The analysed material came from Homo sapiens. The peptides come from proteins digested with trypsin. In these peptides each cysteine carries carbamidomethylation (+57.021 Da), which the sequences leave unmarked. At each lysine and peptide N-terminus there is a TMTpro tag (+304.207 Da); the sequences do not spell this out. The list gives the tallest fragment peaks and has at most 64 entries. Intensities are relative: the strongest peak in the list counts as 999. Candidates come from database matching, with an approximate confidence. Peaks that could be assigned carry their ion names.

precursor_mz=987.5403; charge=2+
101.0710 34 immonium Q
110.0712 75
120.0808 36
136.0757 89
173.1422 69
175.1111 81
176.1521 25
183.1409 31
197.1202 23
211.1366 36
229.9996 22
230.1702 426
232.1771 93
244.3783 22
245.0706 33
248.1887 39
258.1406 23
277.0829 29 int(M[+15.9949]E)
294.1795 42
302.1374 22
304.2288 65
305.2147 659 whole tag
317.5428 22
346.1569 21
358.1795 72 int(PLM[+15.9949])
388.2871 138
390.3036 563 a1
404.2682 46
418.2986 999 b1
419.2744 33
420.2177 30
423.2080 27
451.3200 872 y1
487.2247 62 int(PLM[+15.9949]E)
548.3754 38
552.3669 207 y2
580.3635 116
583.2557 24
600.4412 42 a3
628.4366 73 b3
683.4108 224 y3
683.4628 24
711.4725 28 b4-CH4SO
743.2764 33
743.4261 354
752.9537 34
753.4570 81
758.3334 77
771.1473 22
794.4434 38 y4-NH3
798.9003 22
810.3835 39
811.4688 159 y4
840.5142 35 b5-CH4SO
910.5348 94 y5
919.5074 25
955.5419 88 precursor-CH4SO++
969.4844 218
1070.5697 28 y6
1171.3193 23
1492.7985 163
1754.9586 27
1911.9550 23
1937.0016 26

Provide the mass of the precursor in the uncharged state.
Neutral mass: 1973.066 Da; formula: (m/z − 1.00728) × 2.

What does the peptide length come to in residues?
11 amino acid residues.

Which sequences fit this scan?
  LPLM[+15.9949]ECVQMTK (prob. 99%)

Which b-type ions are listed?
b1 and b3.